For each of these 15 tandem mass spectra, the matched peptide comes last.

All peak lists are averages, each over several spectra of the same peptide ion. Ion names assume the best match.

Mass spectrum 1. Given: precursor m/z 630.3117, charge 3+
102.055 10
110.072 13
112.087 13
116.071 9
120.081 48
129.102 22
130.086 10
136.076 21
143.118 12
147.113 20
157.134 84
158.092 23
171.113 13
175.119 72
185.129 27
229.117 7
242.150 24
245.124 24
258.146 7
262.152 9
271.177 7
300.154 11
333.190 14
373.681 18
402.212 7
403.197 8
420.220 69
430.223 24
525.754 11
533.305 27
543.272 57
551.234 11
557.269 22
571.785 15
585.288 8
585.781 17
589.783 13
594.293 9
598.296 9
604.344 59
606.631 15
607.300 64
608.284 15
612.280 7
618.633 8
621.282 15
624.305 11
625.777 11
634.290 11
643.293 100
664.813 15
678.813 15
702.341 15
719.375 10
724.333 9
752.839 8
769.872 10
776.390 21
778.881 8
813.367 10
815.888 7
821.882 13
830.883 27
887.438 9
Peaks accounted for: 175.119 -> y1, 262.152 -> y2, 333.190 -> y3, 420.220 -> y4, 533.305 -> y5, 604.344 -> y6, 719.375 -> y7, 776.390 -> y8, 724.333 -> y13++, 606.631 -> y17+++, 185.129 -> b2, 242.150 -> b3, 158.092 -> y1-NH3, 245.124 -> y2-NH3, 402.212 -> y4-H2O, 403.197 -> y4-NH3, 702.341 -> y7-NH3, 815.888 -> y15-NH3++, 157.134 -> a2, 624.305 -> prec-H2O+++, 143.118 -> internal-LG-CO, 171.113 -> internal-LG, 258.146 -> internal-GVT, 300.154 -> internal-DAI, 112.087 -> Imm-R-NH3, 120.081 -> Imm-F
Proposed sequence: ALGVTFFLPEGDAISASR with a potassium ion in place of a proton (+37.956 Da); the site is not settled (secure)

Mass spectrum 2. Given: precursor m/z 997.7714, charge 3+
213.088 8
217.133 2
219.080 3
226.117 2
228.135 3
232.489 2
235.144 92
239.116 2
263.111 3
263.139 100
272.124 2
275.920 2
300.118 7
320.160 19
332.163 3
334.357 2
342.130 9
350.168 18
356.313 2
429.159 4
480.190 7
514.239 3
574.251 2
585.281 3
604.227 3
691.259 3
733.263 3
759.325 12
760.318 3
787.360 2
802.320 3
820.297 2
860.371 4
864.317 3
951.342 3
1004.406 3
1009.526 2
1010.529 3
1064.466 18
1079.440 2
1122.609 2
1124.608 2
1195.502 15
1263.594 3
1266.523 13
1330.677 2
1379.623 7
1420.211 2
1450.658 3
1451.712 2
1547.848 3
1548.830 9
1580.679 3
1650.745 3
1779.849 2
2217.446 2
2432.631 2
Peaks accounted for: 320.160 -> y3, 480.190 -> y4, 759.325 -> y7, 860.371 -> y8, 1064.466 -> y10, 1195.502 -> y11, 1379.623 -> y13, 1450.658 -> y14, 1650.745 -> y16, 263.139 -> b2, 350.168 -> b3, 332.163 -> b3-H2O, 235.144 -> a2, 213.088 -> internal-PD, 239.116 -> internal-TH, 272.124 -> internal-AEA, 300.118 -> internal-SPD, 342.130 -> internal-PDE, 429.159 -> internal-SPDE, 604.227 -> internal-PDEFD, 733.263 -> internal-PDEFDE, 760.318 -> y7 M+1
Proposed sequence: YVSPDEFDEMKAEALAMGFTHAAC(+57.02)GPF (probable)

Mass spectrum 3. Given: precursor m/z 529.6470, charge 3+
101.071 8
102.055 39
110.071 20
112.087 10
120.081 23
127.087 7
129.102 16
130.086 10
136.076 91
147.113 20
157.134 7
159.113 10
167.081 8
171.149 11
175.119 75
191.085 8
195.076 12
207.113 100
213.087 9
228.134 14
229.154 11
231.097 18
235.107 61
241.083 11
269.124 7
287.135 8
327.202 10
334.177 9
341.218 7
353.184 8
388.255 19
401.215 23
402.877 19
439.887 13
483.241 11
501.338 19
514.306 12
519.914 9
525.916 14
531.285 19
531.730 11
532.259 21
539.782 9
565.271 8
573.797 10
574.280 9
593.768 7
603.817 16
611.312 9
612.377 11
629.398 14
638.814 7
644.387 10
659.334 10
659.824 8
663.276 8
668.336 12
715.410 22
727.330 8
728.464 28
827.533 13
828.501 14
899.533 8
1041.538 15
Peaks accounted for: 147.113 -> y1, 388.255 -> y4, 501.338 -> y5, 629.398 -> y6, 728.464 -> y7, 827.533 -> y8, 129.102 -> y1-H2O, 130.086 -> y1-NH3, 612.377 -> y6-NH3, 327.202 -> internal-VVQ, 334.177 -> internal-AYV, 341.218 -> internal-VQL, 101.071 -> Imm-Q, 136.076 -> Imm-Y
Proposed sequence: AAPTGKAYVVQLGALK (probable)

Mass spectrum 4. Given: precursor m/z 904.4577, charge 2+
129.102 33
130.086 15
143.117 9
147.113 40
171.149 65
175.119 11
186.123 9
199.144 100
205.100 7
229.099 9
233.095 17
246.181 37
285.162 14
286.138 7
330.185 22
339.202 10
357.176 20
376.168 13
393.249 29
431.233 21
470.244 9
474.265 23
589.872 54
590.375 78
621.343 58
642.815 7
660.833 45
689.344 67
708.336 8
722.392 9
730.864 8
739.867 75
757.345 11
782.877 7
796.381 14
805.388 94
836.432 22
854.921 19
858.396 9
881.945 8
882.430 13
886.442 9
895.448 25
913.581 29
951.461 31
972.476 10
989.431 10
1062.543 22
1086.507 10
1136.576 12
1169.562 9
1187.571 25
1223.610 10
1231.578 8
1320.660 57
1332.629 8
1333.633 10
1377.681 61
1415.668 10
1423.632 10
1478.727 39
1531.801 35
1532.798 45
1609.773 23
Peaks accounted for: 1136.576 -> y10, 1223.610 -> y11, 1320.660 -> y12, 660.833 -> y12++, 1377.681 -> y13, 689.344 -> y13++, 1478.727 -> y14, 739.867 -> y14++, 1609.773 -> y15, 805.388 -> y15++, 854.921 -> y16++, 199.144 -> b2, 330.185 -> b3, 431.233 -> b4, 186.123 -> y2-H2O, 730.864 -> y14-H2O++, 796.381 -> y15-H2O++, 470.244 -> b5-H2O, 171.149 -> a2, 895.448 -> prec-H2O++, 205.100 -> internal-MT-CO, 229.099 -> internal-PM, 233.095 -> internal-MT, 376.168 -> internal-PMF
Proposed sequence: VVMTGPSKDNTPMFVKG (probable)

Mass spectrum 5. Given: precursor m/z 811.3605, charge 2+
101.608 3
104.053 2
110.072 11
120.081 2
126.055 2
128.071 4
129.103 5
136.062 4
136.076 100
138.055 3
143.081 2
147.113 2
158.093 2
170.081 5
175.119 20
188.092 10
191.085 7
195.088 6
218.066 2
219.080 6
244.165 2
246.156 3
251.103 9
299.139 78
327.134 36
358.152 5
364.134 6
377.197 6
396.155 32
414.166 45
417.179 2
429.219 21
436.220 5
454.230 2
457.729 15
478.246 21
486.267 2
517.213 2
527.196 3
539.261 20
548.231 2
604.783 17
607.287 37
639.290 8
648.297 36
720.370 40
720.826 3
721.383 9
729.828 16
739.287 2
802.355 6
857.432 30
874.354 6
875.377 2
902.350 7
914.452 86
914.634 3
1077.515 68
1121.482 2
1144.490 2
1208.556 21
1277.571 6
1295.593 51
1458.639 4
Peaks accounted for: 175.119 -> y1, 246.156 -> y2, 377.197 -> y3, 478.246 -> y4, 607.287 -> y5, 720.370 -> y6, 857.432 -> y7, 429.219 -> y7++, 914.452 -> y8, 457.729 -> y8++, 1077.515 -> y9, 539.261 -> y9++, 1208.556 -> y10, 604.783 -> y10++, 1295.593 -> y11, 648.297 -> y11++, 1458.639 -> y12, 729.828 -> y12++, 327.134 -> b2, 414.166 -> b3, 902.350 -> b7, 158.093 -> y1-NH3, 1277.571 -> y11-H2O, 639.290 -> y11-H2O++, 720.826 -> y12-H2O++, 396.155 -> b3-H2O, 527.196 -> b4-H2O, 299.139 -> a2, 874.354 -> a7, 802.355 -> prec-H2O++, 191.085 -> internal-SM-CO, 195.088 -> internal-GH, 219.080 -> internal-SM, 251.103 -> internal-YS, 358.152 -> internal-YGH, 104.053 -> Imm-M, 110.072 -> Imm-H, 136.076 -> Imm-Y, 721.383 -> y6 M+1
Proposed sequence: YYSMYGHIETMAR (secure)

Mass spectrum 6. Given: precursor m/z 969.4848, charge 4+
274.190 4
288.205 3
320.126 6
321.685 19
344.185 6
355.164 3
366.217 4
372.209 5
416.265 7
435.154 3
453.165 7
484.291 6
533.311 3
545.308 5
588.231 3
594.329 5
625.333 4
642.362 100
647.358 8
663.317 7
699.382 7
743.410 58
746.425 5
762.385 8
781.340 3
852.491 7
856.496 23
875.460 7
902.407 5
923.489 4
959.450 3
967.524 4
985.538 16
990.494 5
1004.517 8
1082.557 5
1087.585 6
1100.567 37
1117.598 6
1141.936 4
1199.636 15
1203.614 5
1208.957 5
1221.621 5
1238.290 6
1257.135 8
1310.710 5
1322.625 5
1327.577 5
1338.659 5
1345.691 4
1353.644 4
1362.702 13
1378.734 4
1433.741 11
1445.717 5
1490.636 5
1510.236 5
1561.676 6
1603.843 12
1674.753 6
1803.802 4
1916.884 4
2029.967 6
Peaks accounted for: 288.205 -> y2, 416.265 -> y3, 545.308 -> y4, 642.362 -> y5, 321.685 -> y5++, 743.410 -> y6, 372.209 -> y6++, 856.496 -> y7, 985.538 -> y8, 1100.567 -> y9, 1199.636 -> y10, 1362.702 -> y11, 1433.741 -> y12, 1603.843 -> y14, 923.489 -> y16++, 1378.734 -> y24++, 1208.957 -> y31+++, 453.165 -> b4, 1327.577 -> b11, 1490.636 -> b12, 1561.676 -> b13, 781.340 -> b13++, 1674.753 -> b14, 1803.802 -> b15, 902.407 -> b15++, 1916.884 -> b16, 2029.967 -> b17, 1221.621 -> b21++, 1257.135 -> b22++, 1338.659 -> b23++, 1445.717 -> b25++, 1510.236 -> b26++, 625.333 -> y5-NH3, 967.524 -> y8-H2O, 1082.557 -> y9-H2O, 320.126 -> b3-H2O, 435.154 -> b4-H2O, 344.185 -> internal-ELT, 355.164 -> internal-PEQ
Proposed sequence: YSSDYFDQLHAYAIELINKGLAYVDELTPEQIR (secure)

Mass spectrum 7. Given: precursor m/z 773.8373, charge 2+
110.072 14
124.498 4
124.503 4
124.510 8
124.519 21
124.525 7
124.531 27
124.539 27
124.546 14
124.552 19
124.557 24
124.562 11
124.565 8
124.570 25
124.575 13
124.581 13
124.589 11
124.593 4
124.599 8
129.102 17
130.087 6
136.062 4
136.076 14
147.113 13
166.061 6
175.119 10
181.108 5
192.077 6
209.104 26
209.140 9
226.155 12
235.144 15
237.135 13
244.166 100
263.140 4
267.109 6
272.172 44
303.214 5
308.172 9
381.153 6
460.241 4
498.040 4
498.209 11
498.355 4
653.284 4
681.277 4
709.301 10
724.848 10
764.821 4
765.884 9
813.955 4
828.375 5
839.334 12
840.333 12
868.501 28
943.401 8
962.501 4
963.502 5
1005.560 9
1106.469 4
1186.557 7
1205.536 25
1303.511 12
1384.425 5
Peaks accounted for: 147.113 -> y1, 244.166 -> y2, 460.241 -> y4, 263.140 -> b2, 1303.511 -> b11, 129.102 -> y1-H2O, 130.087 -> y1-NH3, 226.155 -> y2-H2O, 1186.557 -> y11-H3PO4, 1205.536 -> b11-H3PO4, 235.144 -> a2, 724.848 -> prec-H3PO4++, 136.076 -> Imm-Y
Proposed sequence: VYDGES(+79.97)LKDTDPK (probable)

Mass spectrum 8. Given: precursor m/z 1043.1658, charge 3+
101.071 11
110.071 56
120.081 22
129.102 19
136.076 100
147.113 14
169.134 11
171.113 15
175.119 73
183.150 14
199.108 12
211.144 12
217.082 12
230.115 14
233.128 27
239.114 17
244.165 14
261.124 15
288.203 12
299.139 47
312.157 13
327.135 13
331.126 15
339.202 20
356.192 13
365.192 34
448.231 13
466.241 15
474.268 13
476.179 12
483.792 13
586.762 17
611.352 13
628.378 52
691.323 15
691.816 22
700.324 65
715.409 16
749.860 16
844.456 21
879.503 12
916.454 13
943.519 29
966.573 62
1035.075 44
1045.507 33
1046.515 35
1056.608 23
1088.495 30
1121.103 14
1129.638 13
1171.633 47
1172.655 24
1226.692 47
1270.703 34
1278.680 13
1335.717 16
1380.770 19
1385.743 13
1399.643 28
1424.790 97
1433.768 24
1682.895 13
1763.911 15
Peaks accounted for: 175.119 -> y1, 474.268 -> y4, 715.409 -> y6, 844.456 -> y7, 943.519 -> y8, 1056.608 -> y9, 1171.633 -> y10, 1270.703 -> y11, 1433.768 -> y12, 101.071 -> Imm-Q, 136.076 -> Imm-Y, 1172.655 -> y10 M+1
Proposed sequence: YAEGYPGKRYYGGCEYVDIVEQLAIDR (probable)

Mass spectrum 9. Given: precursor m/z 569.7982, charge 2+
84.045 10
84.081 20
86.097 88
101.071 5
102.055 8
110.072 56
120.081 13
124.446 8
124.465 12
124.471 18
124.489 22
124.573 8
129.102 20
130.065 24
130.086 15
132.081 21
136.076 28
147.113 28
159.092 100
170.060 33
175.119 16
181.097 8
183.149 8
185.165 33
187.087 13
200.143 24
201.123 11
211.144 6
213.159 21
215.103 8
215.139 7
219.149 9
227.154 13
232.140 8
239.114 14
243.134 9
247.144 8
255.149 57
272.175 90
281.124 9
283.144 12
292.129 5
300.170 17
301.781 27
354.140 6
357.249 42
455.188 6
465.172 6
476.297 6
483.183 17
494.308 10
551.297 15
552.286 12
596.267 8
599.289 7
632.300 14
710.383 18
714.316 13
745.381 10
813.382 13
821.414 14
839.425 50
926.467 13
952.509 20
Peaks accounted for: 147.113 -> y1, 357.249 -> y3, 494.308 -> y4, 710.383 -> y6, 839.425 -> y7, 952.509 -> y8, 300.170 -> b2, 129.102 -> y1-H2O, 130.086 -> y1-NH3, 476.297 -> y4-H2O, 821.414 -> y7-H2O, 272.175 -> a2, 183.149 -> internal-PL-CO, 211.144 -> internal-PL, 215.139 -> internal-LE-CO, 243.134 -> internal-LE, 354.140 -> internal-SEH, 483.183 -> internal-ESEH, 84.045 -> Imm-E-H2O, 84.081 -> Imm-K-NH3, 86.097 -> Imm-L/I, 102.055 -> Imm-E, 110.072 -> Imm-H, 159.092 -> Imm-W
Proposed sequence: WLESEHPLK (secure)

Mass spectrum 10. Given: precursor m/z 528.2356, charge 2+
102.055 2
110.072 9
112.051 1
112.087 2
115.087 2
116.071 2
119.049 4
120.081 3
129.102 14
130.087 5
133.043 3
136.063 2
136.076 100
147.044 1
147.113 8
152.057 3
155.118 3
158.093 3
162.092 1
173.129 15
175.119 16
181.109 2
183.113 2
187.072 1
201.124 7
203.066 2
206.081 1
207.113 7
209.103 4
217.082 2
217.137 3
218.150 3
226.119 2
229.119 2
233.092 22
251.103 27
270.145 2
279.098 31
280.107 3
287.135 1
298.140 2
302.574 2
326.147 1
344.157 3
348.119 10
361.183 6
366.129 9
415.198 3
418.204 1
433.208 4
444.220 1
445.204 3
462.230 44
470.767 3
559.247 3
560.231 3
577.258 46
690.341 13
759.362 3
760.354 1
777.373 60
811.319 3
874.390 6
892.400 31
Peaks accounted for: 175.119 -> y1, 361.183 -> y3, 462.230 -> y4, 577.258 -> y5, 690.341 -> y6, 777.373 -> y7, 892.400 -> y8, 279.098 -> b2, 366.129 -> b3, 158.093 -> y1-NH3, 287.135 -> y2-NH3, 344.157 -> y3-NH3, 444.220 -> y4-H2O, 445.204 -> y4-NH3, 559.247 -> y5-H2O, 560.231 -> y5-NH3, 759.362 -> y7-H2O, 760.354 -> y7-NH3, 874.390 -> y8-H2O, 348.119 -> b3-H2O, 251.103 -> a2, 173.129 -> internal-SI-CO, 183.113 -> internal-SI-H2O, 187.072 -> internal-GE, 201.124 -> internal-SI, 203.066 -> internal-DS, 217.082 -> internal-DT, 229.119 -> internal-ID, 102.055 -> Imm-E, 112.087 -> Imm-R-NH3, 136.076 -> Imm-Y
Proposed sequence: YDSIDTGER (secure)

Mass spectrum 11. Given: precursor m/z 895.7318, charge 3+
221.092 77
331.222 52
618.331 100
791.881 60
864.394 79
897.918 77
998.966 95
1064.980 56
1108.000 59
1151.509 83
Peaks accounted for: 331.222 -> y2, 618.331 -> y5, 864.394 -> y7, 791.881 -> y13++, 897.918 -> y15++, 998.966 -> y17++, 1108.000 -> y19++, 1151.509 -> y20++, 221.092 -> b2
Proposed sequence: YGYSSMTTPDTLFELDMDTGERR (probable)

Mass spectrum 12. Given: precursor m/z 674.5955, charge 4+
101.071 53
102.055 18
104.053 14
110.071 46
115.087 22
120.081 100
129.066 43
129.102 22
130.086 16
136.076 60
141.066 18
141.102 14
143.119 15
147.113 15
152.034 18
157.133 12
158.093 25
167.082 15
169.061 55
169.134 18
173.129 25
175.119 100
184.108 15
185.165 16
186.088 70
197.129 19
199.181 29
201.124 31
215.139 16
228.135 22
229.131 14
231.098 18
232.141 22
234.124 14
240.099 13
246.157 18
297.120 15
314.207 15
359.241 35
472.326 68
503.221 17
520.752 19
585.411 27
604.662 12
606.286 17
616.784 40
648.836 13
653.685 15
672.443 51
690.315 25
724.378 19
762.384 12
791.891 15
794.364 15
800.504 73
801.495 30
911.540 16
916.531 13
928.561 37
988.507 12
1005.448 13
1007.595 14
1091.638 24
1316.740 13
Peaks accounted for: 175.119 -> y1, 246.157 -> y2, 359.241 -> y3, 472.326 -> y4, 585.411 -> y5, 672.443 -> y6, 800.504 -> y8, 928.561 -> y9, 1091.638 -> y10, 1316.740 -> y12, 186.088 -> b2, 1005.448 -> b9, 229.131 -> y2-NH3, 911.540 -> y9-NH3, 169.061 -> b2-NH3, 297.120 -> b3-NH3, 158.093 -> a2, 129.066 -> internal-GA, 173.129 -> internal-SI-CO, 201.124 -> internal-SI, 228.135 -> internal-LN, 314.207 -> internal-SIL, 101.071 -> Imm-Q, 120.081 -> Imm-F, 136.076 -> Imm-Y, 801.495 -> y8 M+1
Proposed sequence: GQQPNPDFVLNFPQYQGASILLAR and a sodium ion in place of a proton (+21.982 Da), position not fixed by the fragments (secure)

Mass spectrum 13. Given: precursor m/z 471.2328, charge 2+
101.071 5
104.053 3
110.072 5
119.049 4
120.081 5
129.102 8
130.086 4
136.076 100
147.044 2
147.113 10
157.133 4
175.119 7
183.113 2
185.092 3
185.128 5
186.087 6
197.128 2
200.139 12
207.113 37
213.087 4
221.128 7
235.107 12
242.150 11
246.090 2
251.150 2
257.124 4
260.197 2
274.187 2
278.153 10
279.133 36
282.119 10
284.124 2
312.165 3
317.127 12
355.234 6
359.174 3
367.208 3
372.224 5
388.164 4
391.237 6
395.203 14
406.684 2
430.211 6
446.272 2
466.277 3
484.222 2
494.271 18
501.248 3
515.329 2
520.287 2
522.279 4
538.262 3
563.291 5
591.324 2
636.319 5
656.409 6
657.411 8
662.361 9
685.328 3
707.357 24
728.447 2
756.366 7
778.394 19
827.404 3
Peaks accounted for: 147.113 -> y1, 278.153 -> y2, 391.237 -> y3, 522.279 -> y4, 636.319 -> y5, 707.357 -> y6, 778.394 -> y7, 235.107 -> b2, 129.102 -> y1-H2O, 130.086 -> y1-NH3, 207.113 -> a2, 186.087 -> internal-AN, 246.090 -> internal-NM, 257.124 -> internal-AAN, 317.127 -> internal-ANM, 359.174 -> internal-NML, 388.164 -> internal-AANM, 430.211 -> internal-ANML, 104.053 -> Imm-M, 136.076 -> Imm-Y
Proposed sequence: YAANMLMK (secure)

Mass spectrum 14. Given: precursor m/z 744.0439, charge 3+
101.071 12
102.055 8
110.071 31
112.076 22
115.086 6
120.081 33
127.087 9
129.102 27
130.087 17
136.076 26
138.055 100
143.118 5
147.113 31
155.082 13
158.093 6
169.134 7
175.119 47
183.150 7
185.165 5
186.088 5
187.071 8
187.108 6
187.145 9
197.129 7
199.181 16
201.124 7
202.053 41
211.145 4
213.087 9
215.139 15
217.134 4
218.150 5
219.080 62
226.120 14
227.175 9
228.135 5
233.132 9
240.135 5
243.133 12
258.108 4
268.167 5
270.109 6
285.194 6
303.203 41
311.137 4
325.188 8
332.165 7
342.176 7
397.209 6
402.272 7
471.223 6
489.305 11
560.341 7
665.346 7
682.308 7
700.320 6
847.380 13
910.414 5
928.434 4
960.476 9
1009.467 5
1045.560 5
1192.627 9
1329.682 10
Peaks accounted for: 147.113 -> y1, 303.203 -> y2, 402.272 -> y3, 489.305 -> y4, 560.341 -> y5, 1045.560 -> y9, 1192.627 -> y10, 1329.682 -> y11, 665.346 -> y11++, 219.080 -> b2, 332.165 -> b3, 129.102 -> y1-H2O, 130.087 -> y1-NH3, 285.194 -> y2-H2O, 155.082 -> b2-CH4SO, 268.167 -> b3-CH4SO, 397.209 -> b4-CH4SO, 258.108 -> internal-EAG, 101.071 -> Imm-Q, 102.055 -> Imm-E, 110.071 -> Imm-H, 120.081 -> Imm-F
Proposed sequence: AM(+15.99)IEAGAAAVHFEDQLASVK(+27.99)K (secure)

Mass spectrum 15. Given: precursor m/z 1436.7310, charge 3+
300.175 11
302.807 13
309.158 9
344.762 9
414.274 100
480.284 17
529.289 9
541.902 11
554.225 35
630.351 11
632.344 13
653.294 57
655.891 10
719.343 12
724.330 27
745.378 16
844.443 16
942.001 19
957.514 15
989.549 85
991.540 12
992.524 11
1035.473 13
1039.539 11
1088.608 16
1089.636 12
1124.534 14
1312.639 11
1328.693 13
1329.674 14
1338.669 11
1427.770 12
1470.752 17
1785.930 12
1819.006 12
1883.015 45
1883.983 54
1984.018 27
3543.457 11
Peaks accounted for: 414.274 -> y4, 529.289 -> y5, 630.351 -> y6, 745.378 -> y7, 844.443 -> y8, 957.514 -> y9, 1328.693 -> y12, 1427.770 -> y13, 1785.930 -> y16, 1883.015 -> y17, 942.001 -> y17++, 1984.018 -> y18, 992.524 -> y18++, 300.175 -> b2, 1329.674 -> b11, 1312.639 -> b11-NH3, 309.158 -> internal-PPN
Proposed sequence: WLLDQAEC(+57.02)IVTLWN(+0.98)GQPISVTPPNFVELEIVDTDPGLK (probable)

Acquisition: Source species: Escherichia coli. Precursors were fragmented using HCD.